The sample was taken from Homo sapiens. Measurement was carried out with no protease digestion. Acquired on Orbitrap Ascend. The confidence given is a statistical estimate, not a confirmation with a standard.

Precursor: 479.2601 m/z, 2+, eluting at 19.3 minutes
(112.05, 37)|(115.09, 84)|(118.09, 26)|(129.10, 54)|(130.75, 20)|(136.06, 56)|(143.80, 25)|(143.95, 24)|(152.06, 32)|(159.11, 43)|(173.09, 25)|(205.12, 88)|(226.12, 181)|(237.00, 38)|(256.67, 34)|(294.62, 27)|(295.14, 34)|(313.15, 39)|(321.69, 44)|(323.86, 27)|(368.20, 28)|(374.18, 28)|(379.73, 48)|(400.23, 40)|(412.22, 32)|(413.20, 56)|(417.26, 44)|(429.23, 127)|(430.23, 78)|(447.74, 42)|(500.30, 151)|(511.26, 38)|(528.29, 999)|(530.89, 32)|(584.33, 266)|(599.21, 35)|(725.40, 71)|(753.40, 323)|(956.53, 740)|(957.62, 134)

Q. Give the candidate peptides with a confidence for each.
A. RVSGQPQSV - 98%

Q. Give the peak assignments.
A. 118.09 is y1 | 205.12 is y2 | 226.12 is internal QP | 295.14 is internal PQS-18 | 313.15 is internal PQS | 368.20 is b7-18^2+ | 400.23 is b4 | 412.22 is y4-18 | 413.20 is y4-17 | 430.23 is y4 | 500.30 is a5 | 511.26 is b5-17 | 528.29 is b5 | 725.40 is a7 | 753.40 is b7

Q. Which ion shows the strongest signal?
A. The peak at m/z 528.29 comes from b5, that is, the first 5 residues (RVSGQ), charge 1+.

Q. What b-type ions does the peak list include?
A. b4, b5 and b7.